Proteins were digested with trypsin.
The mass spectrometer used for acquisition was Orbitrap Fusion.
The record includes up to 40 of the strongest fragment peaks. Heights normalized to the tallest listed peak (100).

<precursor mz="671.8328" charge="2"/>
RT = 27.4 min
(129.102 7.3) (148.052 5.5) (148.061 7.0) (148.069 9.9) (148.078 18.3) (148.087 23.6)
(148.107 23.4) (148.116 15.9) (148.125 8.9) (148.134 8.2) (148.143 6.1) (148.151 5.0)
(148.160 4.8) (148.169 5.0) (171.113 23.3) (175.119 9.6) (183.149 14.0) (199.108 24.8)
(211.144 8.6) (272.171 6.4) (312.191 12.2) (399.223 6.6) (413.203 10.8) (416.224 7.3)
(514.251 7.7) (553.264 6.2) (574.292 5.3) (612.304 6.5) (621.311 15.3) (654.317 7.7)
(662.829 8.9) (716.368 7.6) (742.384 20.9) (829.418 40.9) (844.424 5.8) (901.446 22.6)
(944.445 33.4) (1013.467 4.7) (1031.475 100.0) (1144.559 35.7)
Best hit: TPLSDSAPSAGPSR, probability 99%
Molecular formula: C55H91N17O22
Theoretical neutral mass: 1341.6525 Da
Mass error: -1.0 ppm
Measured neutral mass: 1341.651 Da
Order taken from the database: A7-P8, S9-A10, G11-S13
Identified fragments:
171.113: a2
175.119: y1
183.149: int(PL-28)
199.108: b2
211.144: int(PL)
312.191: b3
399.223: b4
413.203: int(PLSD)
416.224: y4
514.251: b5
574.292: y6
612.304: y13-18^2+
621.311: y13^2+
654.317: b7-18
662.829: p-18^2+
742.384: y8
829.418: y9
944.445: y10
1013.467: y11-18
1031.475: y11
1144.559: y12